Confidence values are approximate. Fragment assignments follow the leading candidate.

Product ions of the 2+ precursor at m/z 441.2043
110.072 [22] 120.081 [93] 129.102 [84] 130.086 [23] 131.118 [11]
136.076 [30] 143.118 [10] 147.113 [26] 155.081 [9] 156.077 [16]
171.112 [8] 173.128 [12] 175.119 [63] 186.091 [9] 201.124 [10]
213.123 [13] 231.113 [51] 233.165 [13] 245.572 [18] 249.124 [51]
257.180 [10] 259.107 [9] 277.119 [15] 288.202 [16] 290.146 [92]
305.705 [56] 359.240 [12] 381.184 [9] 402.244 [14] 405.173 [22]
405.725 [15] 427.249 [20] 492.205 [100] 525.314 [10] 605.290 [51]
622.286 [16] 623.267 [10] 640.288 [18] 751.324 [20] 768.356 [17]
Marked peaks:
y1 +R: 175.119
y2 +D: 290.146
y3 +D: 405.173
y4 +S: 492.205
y5 +L: 605.290
b2 +EF: 277.119
b2-H2O: 259.107
a2: 249.124
internal LS-CO: 173.128
internal LS: 201.124
imm(F): 120.081
ID: EFLSDDR
Probability: 98%
Modifications: none
Chemical formula: C37H56N10O15
Precursor error: +1.6 ppm
Bond coverage: 5 of 6
Neutral mass: 880.394 Da
Order not shown by the fragments: E1-F2

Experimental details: Proteins were proteolysed with trypsin. Instrument used: Q Exactive. Fragmentation used: HCD.